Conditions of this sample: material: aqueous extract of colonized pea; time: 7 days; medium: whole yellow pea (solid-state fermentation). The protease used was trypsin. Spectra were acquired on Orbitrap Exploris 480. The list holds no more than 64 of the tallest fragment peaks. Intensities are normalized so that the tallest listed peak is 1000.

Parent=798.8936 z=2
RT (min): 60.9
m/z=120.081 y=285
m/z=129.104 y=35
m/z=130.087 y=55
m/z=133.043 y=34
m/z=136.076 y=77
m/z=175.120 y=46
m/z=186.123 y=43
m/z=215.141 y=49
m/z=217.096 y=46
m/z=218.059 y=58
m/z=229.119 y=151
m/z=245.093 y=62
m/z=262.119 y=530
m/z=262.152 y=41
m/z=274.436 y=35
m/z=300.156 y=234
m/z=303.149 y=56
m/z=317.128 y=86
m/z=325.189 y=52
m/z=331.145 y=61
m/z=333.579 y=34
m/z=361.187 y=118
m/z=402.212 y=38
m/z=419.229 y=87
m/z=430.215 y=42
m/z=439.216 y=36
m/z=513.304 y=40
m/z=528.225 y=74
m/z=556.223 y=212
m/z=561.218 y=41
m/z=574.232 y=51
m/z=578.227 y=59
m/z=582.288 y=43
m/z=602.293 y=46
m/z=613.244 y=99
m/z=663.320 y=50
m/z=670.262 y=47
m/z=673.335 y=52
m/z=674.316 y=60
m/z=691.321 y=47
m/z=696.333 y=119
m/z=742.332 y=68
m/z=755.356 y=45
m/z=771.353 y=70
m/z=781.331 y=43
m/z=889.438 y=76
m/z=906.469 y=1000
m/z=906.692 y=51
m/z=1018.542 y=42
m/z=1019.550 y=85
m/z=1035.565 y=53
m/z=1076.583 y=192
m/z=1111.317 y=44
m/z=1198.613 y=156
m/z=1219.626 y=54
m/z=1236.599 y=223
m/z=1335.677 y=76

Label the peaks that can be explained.
419.229 = y4 | 582.288 = y5 +Y | 696.333 = y6 +N | 906.469 = y8 +PI | 1019.550 = y9 +I | 1076.583 = y10 +G | 1236.599 = y11 +C[Carbamidomethyl] | 1335.677 = y12 +V | 262.119 = b2 +FN | 361.187 = b3 +V | 691.321 = b6 +C[Carbamidomethyl]GI | 129.104 = y1-H2O | 130.087 = y1-NH3 | 889.438 = y8-NH3 | 245.093 = b2-NH3 | 561.218 = b5-NH3 | 771.353 = b7-NH3 | 218.059 = C[Carbamidomethyl]G internal | 317.128 = VC[Carbamidomethyl]G internal | 325.189 = PIN internal | 331.145 = C[Carbamidomethyl]GI internal | 430.215 = VC[Carbamidomethyl]GI internal | 602.293 = PINYN internal | 673.335 = PINYNA internal | 120.081 = immonium F | 133.043 = immonium C(cam) | 136.076 = immonium Y

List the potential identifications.
FNVC[Carbamidomethyl]GIPINYNASK
Certainty: 99%

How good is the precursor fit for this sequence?
The theoretical value, m/z 798.8956, yields a relative error of -2.5 ppm.